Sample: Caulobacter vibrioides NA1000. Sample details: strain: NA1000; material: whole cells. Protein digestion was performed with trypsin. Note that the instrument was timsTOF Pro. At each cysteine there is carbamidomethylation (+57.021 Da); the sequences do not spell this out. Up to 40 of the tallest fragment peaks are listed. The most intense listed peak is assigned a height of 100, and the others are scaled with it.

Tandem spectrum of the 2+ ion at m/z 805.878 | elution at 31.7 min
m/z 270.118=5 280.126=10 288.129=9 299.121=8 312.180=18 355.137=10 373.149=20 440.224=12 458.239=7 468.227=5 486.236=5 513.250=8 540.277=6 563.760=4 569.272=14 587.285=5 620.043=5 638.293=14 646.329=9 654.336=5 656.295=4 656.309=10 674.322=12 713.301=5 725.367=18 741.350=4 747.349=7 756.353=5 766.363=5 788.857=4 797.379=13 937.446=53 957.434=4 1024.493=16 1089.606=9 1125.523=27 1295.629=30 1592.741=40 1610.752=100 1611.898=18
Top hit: EWGLTSPDANIDHR (firm)
PTMs: none; Monoisotopic mass: 1609.7485 Da; Matched intensity: 68%; Protein's organism: Caulobacter vibrioides; Precursor neutral mass: 1609.741 Da; Stretches of unproven order: P7-D8, N10-D12, H13-R14
Peak labels: y2 312.18; y5 654.34; y6 725.37; y8 937.45; y9 1024.49; y10 1125.52; y12 1295.63; y13++ 741.35; b3 373.15; b4 486.24; b5 587.29; b6 674.32; b9 957.43; b3-H2O 355.14; b4-H2O 468.23; b5-H2O 569.27; b6-H2O 656.31; a2 288.13; a4 458.24; parent-NH3++ 797.38; parent 1610.75